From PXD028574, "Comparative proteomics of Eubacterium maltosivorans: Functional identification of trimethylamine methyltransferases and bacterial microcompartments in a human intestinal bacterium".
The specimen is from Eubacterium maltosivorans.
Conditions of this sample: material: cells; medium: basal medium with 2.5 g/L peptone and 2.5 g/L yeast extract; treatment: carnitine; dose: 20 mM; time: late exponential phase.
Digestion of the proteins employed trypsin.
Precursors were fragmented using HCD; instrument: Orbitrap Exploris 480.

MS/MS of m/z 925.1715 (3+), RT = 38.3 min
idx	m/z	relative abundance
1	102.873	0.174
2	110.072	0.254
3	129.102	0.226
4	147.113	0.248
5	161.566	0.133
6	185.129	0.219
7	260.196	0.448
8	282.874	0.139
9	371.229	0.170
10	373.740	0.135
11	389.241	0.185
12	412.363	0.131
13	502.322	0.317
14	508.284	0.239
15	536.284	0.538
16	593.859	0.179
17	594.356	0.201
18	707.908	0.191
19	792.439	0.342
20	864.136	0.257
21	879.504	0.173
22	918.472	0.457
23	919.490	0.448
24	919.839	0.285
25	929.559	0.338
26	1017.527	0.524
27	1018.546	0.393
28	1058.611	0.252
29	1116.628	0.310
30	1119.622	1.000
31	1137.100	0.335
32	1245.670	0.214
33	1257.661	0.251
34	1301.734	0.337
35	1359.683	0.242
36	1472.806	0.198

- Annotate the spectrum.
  [(147.113, "y1"), (260.196, "y2"), (389.241, "y3"), (502.322, "y4"), (929.559, "y8"), (1058.611, "y9"), (593.859, "y10²⁺"), (1301.734, "y11"), (707.908, "y12²⁺"), (1119.622, "y20²⁺"), (1245.670, "y22²⁺"), (185.129, "b2"), (536.284, "b5"), (918.472, "b9"), (1017.527, "b10"), (1359.683, "b13"), (1257.661, "b23²⁺"), (129.102, "y1-H2O"), (371.229, "y3-H2O"), (919.490, "prec-NH3³⁺"), (110.072, "Imm-H"), (594.356, "y10²⁺ 13C")]

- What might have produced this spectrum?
  ALVDHPDAVVVNEIDKEQSIVLELK [99%]

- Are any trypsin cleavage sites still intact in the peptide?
  The missed-cleavage count is 1, with no cut after K16.

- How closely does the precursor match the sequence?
  Against the calculated m/z of 925.1709, the error is +0.6 ppm.

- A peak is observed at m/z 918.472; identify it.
  The peak at m/z 918.472 belongs to b9, i.e. the first 9 residues (ALVDHPDAV), charge 1+.